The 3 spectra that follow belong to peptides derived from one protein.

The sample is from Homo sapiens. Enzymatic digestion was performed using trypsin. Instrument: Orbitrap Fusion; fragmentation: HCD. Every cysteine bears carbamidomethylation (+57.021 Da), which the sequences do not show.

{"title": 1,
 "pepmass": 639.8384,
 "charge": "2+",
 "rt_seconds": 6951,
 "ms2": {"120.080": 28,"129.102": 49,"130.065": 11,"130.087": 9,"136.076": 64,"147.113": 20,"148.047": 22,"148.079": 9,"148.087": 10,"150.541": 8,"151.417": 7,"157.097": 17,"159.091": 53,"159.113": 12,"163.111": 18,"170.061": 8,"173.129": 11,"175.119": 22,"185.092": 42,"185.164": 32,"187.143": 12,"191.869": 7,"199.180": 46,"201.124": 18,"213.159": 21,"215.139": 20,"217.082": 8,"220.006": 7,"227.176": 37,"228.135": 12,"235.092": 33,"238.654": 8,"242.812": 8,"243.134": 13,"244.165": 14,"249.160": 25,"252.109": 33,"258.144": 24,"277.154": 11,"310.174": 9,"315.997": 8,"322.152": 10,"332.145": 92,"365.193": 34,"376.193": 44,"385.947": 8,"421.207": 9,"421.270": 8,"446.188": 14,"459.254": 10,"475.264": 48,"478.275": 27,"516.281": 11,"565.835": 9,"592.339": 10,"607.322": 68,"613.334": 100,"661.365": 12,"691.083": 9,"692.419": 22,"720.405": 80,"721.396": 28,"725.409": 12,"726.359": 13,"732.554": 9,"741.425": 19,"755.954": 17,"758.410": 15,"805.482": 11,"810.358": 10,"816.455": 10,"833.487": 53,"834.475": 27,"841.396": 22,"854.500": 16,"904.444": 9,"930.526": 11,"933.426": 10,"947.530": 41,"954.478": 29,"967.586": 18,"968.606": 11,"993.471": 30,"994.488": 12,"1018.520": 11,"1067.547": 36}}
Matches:
* GGHLLELLNPSE | firm
Labelled peaks:
* 217.08 = y2-H2O
* 235.09 = y2
* 252.11 = b3
* 332.15 = y3
* 365.19 = b4
* 446.19 = y4
* 478.28 = b5
* 607.32 = b6
* 720.41 = b7
* 833.49 = b8
* 947.53 = b9

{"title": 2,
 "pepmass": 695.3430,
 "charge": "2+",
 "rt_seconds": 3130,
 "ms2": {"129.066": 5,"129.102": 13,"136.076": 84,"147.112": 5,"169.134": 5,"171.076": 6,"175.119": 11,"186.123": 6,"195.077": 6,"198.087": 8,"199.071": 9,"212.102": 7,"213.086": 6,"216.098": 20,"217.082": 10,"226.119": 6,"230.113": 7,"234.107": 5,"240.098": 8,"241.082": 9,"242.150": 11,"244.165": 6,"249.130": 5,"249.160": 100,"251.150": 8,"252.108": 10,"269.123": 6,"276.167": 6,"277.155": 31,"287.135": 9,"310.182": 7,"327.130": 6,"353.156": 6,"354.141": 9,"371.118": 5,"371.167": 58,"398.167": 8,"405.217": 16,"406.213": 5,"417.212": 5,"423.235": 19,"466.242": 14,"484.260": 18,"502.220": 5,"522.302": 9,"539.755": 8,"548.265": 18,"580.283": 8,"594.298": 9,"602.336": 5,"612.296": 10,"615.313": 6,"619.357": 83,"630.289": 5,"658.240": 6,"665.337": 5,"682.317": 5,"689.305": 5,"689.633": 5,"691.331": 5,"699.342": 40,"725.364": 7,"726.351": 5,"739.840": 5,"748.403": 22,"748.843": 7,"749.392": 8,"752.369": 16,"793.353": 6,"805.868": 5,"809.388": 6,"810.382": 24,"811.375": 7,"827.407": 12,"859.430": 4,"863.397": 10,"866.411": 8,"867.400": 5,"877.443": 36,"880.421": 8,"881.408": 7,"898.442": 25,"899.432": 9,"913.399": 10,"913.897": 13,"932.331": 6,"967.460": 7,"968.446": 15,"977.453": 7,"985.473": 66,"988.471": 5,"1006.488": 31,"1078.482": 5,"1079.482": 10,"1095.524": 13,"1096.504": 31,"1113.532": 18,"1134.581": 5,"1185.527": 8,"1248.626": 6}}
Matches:
* YLQSAQSQIHNT | firm
Labelled peaks:
* 136.08 = immonium Y
* 216.10 = y2-H2O
* 217.08 = y2-NH3
* 234.11 = y2
* 242.15 = int LQ
* 249.16 = a2
* 251.15 = int IH
* 252.11 = int HN
* 269.12 = int QSA-H2O
* 277.16 = b2
* 287.14 = int QSA
* 353.16 = y3-H2O
* 354.14 = y3-NH3
* 371.17 = y3
* 405.22 = b3
* 466.24 = y4-H2O
* 484.26 = y4
* 548.27 = y10-H2O++
* 594.30 = y5-H2O
* 682.32 = y6-NH3
* 691.33 = b6
* 699.34 = y6
* 809.39 = y7-H2O
* 810.38 = y7-NH3
* 827.41 = y7
* 880.42 = y8-H2O
* 881.41 = y8-NH3
* 898.44 = y8
* 967.46 = y9-H2O
* 968.45 = y9-NH3
* 985.47 = y9
* 1095.52 = y10-H2O
* 1096.50 = y10-NH3
* 1113.53 = y10

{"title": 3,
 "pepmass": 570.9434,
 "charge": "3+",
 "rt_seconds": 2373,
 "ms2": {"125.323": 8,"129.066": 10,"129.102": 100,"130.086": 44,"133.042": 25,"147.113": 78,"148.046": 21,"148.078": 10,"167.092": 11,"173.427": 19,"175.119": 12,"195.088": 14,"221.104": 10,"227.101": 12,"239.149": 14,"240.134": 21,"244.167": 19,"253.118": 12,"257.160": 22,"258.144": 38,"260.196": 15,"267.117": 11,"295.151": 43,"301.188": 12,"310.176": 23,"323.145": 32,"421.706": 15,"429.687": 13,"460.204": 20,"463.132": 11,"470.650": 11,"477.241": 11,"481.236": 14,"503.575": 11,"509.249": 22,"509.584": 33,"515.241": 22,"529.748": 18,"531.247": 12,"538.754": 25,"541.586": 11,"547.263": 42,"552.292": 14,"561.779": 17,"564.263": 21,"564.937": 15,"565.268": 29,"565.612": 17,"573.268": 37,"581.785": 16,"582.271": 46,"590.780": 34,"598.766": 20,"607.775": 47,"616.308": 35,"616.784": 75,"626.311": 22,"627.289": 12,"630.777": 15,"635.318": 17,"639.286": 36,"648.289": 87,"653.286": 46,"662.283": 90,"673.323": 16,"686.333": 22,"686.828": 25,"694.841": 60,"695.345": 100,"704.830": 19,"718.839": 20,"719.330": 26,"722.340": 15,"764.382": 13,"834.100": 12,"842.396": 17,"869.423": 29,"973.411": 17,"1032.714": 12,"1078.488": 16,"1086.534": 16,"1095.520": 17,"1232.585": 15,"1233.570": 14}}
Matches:
* AGGHHRPEFSSCLQK | firm
Labelled peaks:
* 129.07 = b2
* 129.10 = y1-H2O
* 130.09 = y1-NH3
* 133.04 = immonium C(cam)
* 147.11 = y1
* 167.09 = int GH-CO
* 195.09 = int GH
* 227.10 = int PE
* 257.16 = y2-H2O
* 258.14 = y2-NH3
* 295.15 = a4
* 323.15 = b4
* 421.71 = b8++
* 460.20 = b5
* 509.25 = y12+++
* 509.58 = y12+++ 13C
* 529.75 = b10-H2O++
* 538.75 = b10++
* 547.26 = y14+++
* 564.94 = precursor-H2O+++
* 565.27 = precursor-NH3+++
* 573.27 = b11-H2O++
* 582.27 = b11++
* 616.31 = b6
* 626.31 = y10++
* 635.32 = y5
* 653.29 = b12-H2O++
* 662.28 = b12++
* 686.33 = y11-NH3++
* 686.83 = y11-NH3++ 13C
* 694.84 = y11++
* 695.35 = b7-H2O
* 718.84 = b13++
* 722.34 = y6
* 842.40 = b8
* 869.42 = y7
* 1078.49 = y9-NH3
* 1095.52 = y9

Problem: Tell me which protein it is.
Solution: Lanosterol synthase (LSS, P48449).

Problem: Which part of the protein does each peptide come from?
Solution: AGGHHRPEFSSCLQK (399-413), GGHLLELLNPSE (508-519), YLQSAQSQIHNT (641-652).

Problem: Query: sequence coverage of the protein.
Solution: The coverage comes to 39 of 732 residues, or 5%.